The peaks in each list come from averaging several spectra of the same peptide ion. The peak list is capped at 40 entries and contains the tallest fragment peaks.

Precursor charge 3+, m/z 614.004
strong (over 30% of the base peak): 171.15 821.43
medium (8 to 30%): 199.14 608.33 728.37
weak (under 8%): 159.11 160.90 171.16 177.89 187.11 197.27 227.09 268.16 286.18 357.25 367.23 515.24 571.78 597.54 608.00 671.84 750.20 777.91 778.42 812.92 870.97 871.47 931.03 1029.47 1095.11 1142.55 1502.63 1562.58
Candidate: VVSVLTVLHQDW(+15.99)LNGK(+15.99), weak or VVSVLTVLH(+15.99)QDWLNGK(+15.99), very weak
The fragments leave the site open.
Ion assignments (best match):
m/z 159.11: int(VS-CO)
m/z 171.15: a2
m/z 187.11: int(VS)
m/z 199.14: b2
m/z 268.16: b3-H2O
m/z 286.18: b3
m/z 367.23: b4-H2O
m/z 515.24: y8²⁺
m/z 571.78: y9²⁺
m/z 608.00: precursor-H2O³⁺
m/z 671.84: y11²⁺
m/z 728.37: y12²⁺
m/z 777.91: y13²⁺
m/z 821.43: y14²⁺
m/z 870.97: y15²⁺
m/z 1029.47: y8
m/z 1142.55: y9

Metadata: These are HCD spectra.